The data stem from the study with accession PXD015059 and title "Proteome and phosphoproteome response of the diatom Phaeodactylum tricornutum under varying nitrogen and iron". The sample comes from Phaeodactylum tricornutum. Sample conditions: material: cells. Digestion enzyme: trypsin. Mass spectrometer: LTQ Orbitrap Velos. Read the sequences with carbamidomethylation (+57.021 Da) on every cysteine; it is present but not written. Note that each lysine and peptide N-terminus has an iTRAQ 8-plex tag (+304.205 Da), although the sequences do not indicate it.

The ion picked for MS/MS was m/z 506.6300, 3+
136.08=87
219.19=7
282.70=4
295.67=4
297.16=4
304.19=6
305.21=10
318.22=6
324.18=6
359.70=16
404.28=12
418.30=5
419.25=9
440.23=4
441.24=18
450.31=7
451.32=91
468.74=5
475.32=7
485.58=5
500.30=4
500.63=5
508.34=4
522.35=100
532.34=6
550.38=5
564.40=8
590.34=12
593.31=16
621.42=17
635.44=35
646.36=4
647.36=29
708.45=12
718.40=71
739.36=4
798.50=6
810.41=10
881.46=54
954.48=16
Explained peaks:
m/z 451.32: y1
m/z 564.40: y2
m/z 282.70: y2++
m/z 621.42: y3
m/z 708.45: y4
m/z 419.25: b1
m/z 532.34: b2
m/z 647.36: b3
m/z 954.48: b6
m/z 500.63: precursor-H2O+++
m/z 136.08: immonium Y
m/z 305.21: whole tag
Best candidate: NIDYSGLK (99%)
Modified residues: only the fixed ones
Chemical formula: C54[13C]14H112N16[15N]2O20
Mass error: -1.9 ppm
Matched intensity: 40%
Bonds covered: 7 of 7
Protein's organism: Phaeodactylum tricornutum
Specificity: one end was not made by the enzyme
Order taken from the database: none